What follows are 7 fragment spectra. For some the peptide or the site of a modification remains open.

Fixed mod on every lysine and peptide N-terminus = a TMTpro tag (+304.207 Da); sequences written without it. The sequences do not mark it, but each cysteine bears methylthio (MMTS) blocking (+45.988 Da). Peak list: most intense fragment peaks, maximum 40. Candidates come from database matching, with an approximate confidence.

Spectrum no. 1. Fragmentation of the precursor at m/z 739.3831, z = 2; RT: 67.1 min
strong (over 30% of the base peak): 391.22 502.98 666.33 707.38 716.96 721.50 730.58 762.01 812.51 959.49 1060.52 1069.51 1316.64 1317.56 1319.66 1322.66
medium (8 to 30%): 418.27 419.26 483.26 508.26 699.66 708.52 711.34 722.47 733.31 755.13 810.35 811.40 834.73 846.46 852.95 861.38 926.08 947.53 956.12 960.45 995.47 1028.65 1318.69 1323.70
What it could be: unassigned

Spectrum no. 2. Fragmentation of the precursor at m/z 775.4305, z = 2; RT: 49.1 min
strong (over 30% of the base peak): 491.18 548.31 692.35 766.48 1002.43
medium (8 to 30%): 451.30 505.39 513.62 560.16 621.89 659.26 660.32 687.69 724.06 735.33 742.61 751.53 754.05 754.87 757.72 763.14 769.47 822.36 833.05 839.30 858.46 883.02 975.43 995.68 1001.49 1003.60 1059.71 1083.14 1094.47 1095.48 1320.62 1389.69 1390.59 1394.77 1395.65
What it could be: {"GSQDFYPK": "60%"}
Fragment annotation: 548.31 -> y2 | 1002.43 -> b6 | 692.35 -> b4 | 766.48 -> parent-H2O²⁺ | 560.16 -> b3-NH3 | 451.30 -> y1 | 822.36 -> b5-NH3 | 858.46 -> y4 | 839.30 -> b5 | 1003.60 -> b6 M+1

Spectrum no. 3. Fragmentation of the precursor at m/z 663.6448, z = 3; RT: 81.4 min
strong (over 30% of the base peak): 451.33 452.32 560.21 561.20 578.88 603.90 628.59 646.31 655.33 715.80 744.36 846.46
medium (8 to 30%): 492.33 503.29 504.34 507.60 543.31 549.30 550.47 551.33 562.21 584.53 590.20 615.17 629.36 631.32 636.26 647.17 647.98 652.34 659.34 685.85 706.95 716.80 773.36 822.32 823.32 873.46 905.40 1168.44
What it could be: not identified

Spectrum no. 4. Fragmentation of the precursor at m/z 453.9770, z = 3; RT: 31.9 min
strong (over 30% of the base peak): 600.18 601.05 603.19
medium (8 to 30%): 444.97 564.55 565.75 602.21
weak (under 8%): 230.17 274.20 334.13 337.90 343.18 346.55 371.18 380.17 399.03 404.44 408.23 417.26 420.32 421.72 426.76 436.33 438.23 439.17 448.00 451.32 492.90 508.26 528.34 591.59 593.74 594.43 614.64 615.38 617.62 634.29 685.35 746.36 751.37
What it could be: no reliable match

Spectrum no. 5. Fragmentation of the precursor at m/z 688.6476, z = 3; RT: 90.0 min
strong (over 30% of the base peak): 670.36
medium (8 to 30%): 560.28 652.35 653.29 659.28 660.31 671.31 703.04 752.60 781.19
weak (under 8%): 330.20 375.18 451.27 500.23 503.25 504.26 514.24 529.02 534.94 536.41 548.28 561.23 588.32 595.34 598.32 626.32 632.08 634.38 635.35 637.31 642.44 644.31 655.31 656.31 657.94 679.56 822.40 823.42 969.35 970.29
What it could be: unknown

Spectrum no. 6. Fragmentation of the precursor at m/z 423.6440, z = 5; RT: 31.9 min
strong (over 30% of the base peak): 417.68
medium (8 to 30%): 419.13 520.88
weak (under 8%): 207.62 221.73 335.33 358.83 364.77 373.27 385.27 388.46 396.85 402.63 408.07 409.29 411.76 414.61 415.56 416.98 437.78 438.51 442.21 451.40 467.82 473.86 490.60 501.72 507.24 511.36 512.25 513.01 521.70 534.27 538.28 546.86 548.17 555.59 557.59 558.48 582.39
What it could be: unknown

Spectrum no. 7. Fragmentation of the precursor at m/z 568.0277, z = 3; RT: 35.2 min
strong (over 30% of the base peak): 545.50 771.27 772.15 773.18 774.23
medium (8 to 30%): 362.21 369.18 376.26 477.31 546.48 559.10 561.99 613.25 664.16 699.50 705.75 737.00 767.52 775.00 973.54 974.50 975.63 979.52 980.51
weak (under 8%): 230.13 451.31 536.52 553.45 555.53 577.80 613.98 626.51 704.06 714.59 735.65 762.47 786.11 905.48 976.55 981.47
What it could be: {"ATPGSTKK": "60%"}
Fragment annotation: 664.16 -> y7²⁺ | 613.25 -> y6²⁺ or b4-H2O | 561.99 -> parent-H2O³⁺ | 376.26 -> b1 | 477.31 -> b2 | 451.31 -> y1 | 626.51 -> b7²⁺ | 536.52 -> y4²⁺

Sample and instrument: Species: Homo sapiens. Recorded for this sample: strain: neuroblastoma cell line expressing inducible ALK-BirA*; material: cells; extract: streptavidin pull-down of biotinylated proteins. The protein sample was treated with trypsin for digestion. Peptides were fragmented with CID and the spectra were recorded on Orbitrap Fusion Lumos. The fragment scans are low resolution (about ±0.5 m/z).